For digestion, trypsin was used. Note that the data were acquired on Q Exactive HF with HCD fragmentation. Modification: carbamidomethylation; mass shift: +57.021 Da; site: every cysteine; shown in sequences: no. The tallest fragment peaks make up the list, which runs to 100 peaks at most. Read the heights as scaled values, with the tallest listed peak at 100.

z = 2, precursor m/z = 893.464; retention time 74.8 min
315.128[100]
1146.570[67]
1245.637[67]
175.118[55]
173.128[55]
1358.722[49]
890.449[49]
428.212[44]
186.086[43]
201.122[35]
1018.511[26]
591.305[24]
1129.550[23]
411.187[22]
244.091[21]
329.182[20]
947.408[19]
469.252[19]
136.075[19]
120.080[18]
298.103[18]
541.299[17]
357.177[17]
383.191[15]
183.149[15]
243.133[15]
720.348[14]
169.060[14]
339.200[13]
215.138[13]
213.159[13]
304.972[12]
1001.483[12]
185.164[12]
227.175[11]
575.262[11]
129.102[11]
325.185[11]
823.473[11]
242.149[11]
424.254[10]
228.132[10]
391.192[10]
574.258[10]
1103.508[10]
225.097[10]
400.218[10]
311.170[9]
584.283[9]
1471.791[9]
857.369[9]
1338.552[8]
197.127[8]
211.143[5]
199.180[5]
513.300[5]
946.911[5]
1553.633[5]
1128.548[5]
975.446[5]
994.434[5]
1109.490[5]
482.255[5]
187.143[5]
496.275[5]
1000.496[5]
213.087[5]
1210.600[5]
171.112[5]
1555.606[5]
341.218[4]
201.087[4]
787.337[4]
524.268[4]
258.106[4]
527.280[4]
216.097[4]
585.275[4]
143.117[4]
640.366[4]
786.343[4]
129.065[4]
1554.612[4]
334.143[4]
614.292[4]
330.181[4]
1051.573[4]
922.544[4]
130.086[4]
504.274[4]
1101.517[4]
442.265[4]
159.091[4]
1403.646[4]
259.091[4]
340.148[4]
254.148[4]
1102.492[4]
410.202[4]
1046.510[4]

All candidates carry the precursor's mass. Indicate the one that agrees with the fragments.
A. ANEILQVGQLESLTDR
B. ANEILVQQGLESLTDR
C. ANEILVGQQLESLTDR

B, sequence ANEILVQQGLESLTDR.

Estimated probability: 99%
Matched peaks: 143.117 -> internal-GL-CO; 169.060 -> b2-NH3+; 171.112 -> internal-GL; 173.128 -> internal-SL-CO; 175.118 -> y1+; 185.164 -> internal-LV-CO; 186.086 -> b2+; 187.143 -> internal-LT-CO; 197.127 -> internal-LT-H2O; 199.180 -> internal-IL-CO; 201.122 -> internal-SL; 213.159 -> internal-LV; 215.138 -> internal-LT; 216.097 -> internal-NE-CO; 227.175 -> internal-IL; 228.132 -> internal-VQ; 243.133 -> internal-EI; 244.091 -> internal-NE; 298.103 -> b3-NH3+; 315.128 -> b3+; 341.218 -> internal-LVQ; 357.177 -> internal-NEI; 391.192 -> y3+; 400.218 -> a4+; 410.202 -> b4-H2O+; 411.187 -> b4-NH3+; 428.212 -> b4+; 504.274 -> y4+; 513.300 -> a5+; 524.268 -> b5-NH3+; 541.299 -> b5+; 591.305 -> y5+; 640.366 -> b6+; 720.348 -> y6+; 890.449 -> y8+; 1000.496 -> y9-H2O+; 1001.483 -> y9-NH3+; 1018.511 -> y9+; 1128.548 -> y10-H2O+; 1129.550 -> y10-NH3+; 1146.570 -> y10+; 1245.637 -> y11+; 1358.722 -> y12+; 1471.791 -> y13+
Probably co-isolated: TFEHVTSEIGAEEAEEVGVEHLLR (3+, m/z 894.43): 614.292 -> b5+; 823.473 -> y7+; 922.544 -> y8+; 1101.517 -> b10+